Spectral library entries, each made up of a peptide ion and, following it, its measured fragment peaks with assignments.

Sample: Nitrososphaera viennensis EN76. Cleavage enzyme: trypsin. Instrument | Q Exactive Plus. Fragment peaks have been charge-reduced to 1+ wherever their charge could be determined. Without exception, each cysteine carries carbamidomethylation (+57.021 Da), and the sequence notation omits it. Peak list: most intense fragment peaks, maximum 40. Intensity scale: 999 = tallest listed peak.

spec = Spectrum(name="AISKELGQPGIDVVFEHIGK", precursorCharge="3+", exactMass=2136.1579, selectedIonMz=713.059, productMz=np.array([155.082, 157.134, 175.119, 185.128, 187.108, 204.134, 213.159, 216.134, 240.170, 317.219, 383.193, 414.176, 454.277, 482.260, 529.296, 532.308, 555.278, 583.321, 626.319, 642.378, 643.340, 654.348, 699.406, 727.342, 730.388, 767.427, 797.417, 810.432, 827.461, 829.458, 840.424, 928.527, 939.984, 981.543, 1004.503, 1043.551, 1099.616, 1209.647, 1213.658, 1310.709]), y=np.array([365, 750, 100, 261, 114, 250, 128, 168, 183, 139, 824, 192, 386, 100, 114, 146, 122, 244, 248, 180, 370, 131, 99, 170, 896, 111, 140, 188, 918, 850, 217, 275, 138, 458, 109, 999, 179, 159, 182, 857]), annotation=["internal PG", "a2", "", "b2", "y2-NH3", "y2", "", "internal SK", "", "y3", "internal PGID", "internal FEH", "y4", "b10-H2O^2", "b5", "", "", "y5", "", "b6", "", "", "b7", "", "y6", "", "", "b8-NH3", "b8", "y7", "", "y8", "", "b10", "", "y9", "", "b12", "y11", "y12"])
Confidence in the match: 99%

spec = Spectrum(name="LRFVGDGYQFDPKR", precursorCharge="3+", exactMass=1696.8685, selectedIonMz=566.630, productMz=np.array([117.485, 120.081, 124.039, 126.226, 129.102, 130.087, 136.076, 147.113, 148.897, 157.097, 157.371, 175.119, 193.098, 200.637, 260.197, 387.205, 400.266, 431.359, 515.294, 516.335, 662.365, 688.377, 745.400, 772.391, 790.423, 843.261, 880.471, 908.466, 969.478, 1033.471]), y=np.array([26, 236, 33, 29, 134, 40, 999, 56, 31, 65, 32, 210, 53, 157, 231, 63, 909, 38, 107, 38, 402, 167, 782, 339, 261, 37, 47, 310, 82, 255]), annotation=["", "imm(F)", "", "", "internal VG-CO", "", "imm(Y)", "", "", "internal VG", "", "y1", "", "y3^2", "", "y6-NH3^2", "y3", "", "y4", "b4", "y5", "b6", "b7", "", "y6", "", "a8", "b8", "", ""])
Confidence in the match: 99%

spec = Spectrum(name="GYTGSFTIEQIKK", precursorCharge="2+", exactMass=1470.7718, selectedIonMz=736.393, productMz=np.array([110.072, 120.081, 128.144, 129.102, 130.087, 136.076, 147.113, 159.077, 174.045, 183.905, 193.097, 194.729, 209.959, 221.092, 223.105, 242.186, 246.107, 275.208, 276.134, 304.129, 322.140, 361.149, 375.167, 388.292, 448.182, 483.805, 499.320, 516.352, 577.247, 595.252, 645.391, 661.528, 758.471, 859.520, 1006.598, 1007.579, 1093.618, 1150.644, 1151.631, 1251.690]), y=np.array([29, 63, 23, 439, 56, 305, 164, 108, 23, 22, 999, 36, 26, 573, 40, 36, 27, 186, 33, 68, 171, 57, 51, 54, 50, 28, 36, 45, 32, 27, 178, 27, 266, 344, 269, 47, 233, 405, 105, 456]), annotation=["", "imm(F)", "", "y1-H2O", "y1-NH3", "imm(Y)", "y1", "internal TG", "", "", "a2", "", "", "b2", "", "internal IK", "internal TGS", "y2", "", "b3-H2O", "b3", "b4-H2O", "", "y3", "b5-H2O", "", "y4-NH3", "y4", "", "b6-H2O", "y5", "", "y6", "y7", "y8", "", "y9", "y10", "", "y11"])
Confidence in the match: 99%

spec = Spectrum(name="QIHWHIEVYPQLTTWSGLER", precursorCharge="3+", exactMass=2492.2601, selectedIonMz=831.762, productMz=np.array([175.119, 198.123, 211.108, 226.119, 228.135, 285.156, 304.166, 339.202, 379.209, 404.230, 422.239, 432.225, 463.737, 474.268, 513.272, 561.300, 684.336, 702.349, 747.377, 774.413, 798.406, 815.431, 848.428, 873.488, 927.449, 944.475, 949.474, 1020.547, 1025.529, 1026.519, 1043.545, 1062.557, 1133.631, 1189.581, 1190.604, 1206.609, 1232.692, 1270.646, 1287.669, 1436.795]), y=np.array([83, 87, 64, 489, 114, 97, 92, 117, 72, 70, 62, 109, 81, 102, 76, 203, 59, 64, 291, 166, 60, 72, 381, 117, 224, 261, 723, 271, 62, 263, 423, 611, 244, 97, 254, 340, 126, 76, 999, 125]), annotation=["y1", "internal PQ-CO", "", "internal PQ", "", "", "y2", "internal PQL", "b3", "", "", "", "b7-H2O^2", "y4", "b8-H2O^2", "y5", "b5-H2O", "b5", "y6", "", "b6-NH3", "b6", "y7", "", "b7-NH3", "b7", "y8", "", "b8-H2O", "b8-NH3", "b8", "y9", "", "b9-NH3", "", "b9", "", "y11-NH3", "y11", ""])
Confidence in the match: 99%

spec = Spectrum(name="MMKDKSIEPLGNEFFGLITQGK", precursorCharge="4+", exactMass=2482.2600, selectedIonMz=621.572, productMz=np.array([171.113, 175.071, 175.119, 183.149, 187.090, 204.134, 211.143, 230.114, 235.093, 263.089, 314.183, 315.165, 318.182, 332.193, 357.667, 382.208, 407.199, 433.240, 451.724, 508.288, 511.251, 546.325, 590.309, 659.409, 661.343, 714.320, 715.335, 716.431, 768.440, 776.372, 839.474, 847.408, 863.500, 902.439, 954.502, 960.499, 963.464, 1031.526, 1344.667, 1473.709]), y=np.array([66, 56, 51, 105, 98, 175, 63, 79, 145, 70, 90, 123, 53, 188, 53, 102, 75, 758, 67, 121, 142, 590, 208, 164, 240, 121, 72, 999, 236, 346, 179, 261, 487, 64, 361, 124, 277, 53, 247, 412]), annotation=["internal LG", "", "", "internal PL-CO", "b3-H2O^2", "y2", "internal PL", "internal TQ", "a2", "b2", "y3-H2O", "y3-NH3", "internal FGL", "y3", "", "internal PLGN", "", "y4", "", "", "internal PLGNE", "y5", "", "y6", "", "", "", "y7", "", "", "", "", "y8", "", "", "", "b8", "", "b12", "b13"])
Confidence in the match: 99%